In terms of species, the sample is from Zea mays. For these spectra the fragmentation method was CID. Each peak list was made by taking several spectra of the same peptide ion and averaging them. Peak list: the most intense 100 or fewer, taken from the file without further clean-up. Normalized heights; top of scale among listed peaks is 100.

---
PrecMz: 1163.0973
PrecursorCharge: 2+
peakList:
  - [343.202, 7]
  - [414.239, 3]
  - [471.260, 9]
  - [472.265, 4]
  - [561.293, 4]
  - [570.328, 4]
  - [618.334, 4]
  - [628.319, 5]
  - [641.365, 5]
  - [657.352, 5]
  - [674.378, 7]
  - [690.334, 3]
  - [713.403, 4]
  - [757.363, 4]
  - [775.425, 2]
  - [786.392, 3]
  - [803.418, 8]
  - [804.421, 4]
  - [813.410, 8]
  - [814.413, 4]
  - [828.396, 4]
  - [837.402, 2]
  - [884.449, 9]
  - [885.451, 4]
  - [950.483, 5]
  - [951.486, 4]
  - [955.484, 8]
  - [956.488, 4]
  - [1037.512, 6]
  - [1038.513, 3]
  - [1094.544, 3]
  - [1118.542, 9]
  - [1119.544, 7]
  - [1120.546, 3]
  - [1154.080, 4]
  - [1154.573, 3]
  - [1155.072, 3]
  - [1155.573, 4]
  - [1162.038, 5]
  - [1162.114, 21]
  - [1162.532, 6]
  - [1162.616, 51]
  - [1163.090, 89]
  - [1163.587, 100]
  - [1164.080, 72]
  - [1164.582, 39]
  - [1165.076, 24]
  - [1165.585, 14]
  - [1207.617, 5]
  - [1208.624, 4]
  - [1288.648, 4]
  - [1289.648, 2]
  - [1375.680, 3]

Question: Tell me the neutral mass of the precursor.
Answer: Using (m/z − 1.00728) × 2, the mass is 2324.180 Da.

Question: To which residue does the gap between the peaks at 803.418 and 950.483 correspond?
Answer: Here the gap is 147.065, a match for phenylalanine (F) with its residue mass of 147.068.

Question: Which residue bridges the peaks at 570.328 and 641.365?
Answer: The residue mass of alanine (A) is 71.037, which matches the gap of 71.037.

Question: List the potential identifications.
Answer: IGIYNLEFSGIYAAGDAVGAPAR
Reliability: 99%

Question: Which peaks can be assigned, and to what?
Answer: y3 = 343.202, y4 = 414.239, y5 = 471.260, y6 = 570.328, y7 = 641.365, y9 = 813.410, y10 = 884.449, y11 = 955.484, y12 = 1118.542, y14 = 1288.648, y15 = 1375.680, b5 = 561.293, b6 = 674.378, b7 = 803.418, b8 = 950.483, b9 = 1037.512, b10 = 1094.544, b11 = 1207.617, b6-NH3 = 657.352, b7-NH3 = 786.392, a7 = 775.425, p-H2O^2 = 1154.080, p^2 = 1163.090, y5 13C = 472.265, b7 13C = 804.421, y9 13C = 814.413, y10 13C = 885.451, b8 13C = 951.486, y11 13C = 956.488, b9 13C = 1038.513, y12 13C = 1119.544, y12 13C2 = 1120.546, p-H2O^2 13C = 1154.573, p-H2O^2 13C2 = 1155.072, p-H2O^2 13C3 = 1155.573, p^2 13C = 1163.587, p^2 13C2 = 1164.080, p^2 13C3 = 1164.582, b11 13C = 1208.624, y14 13C = 1289.648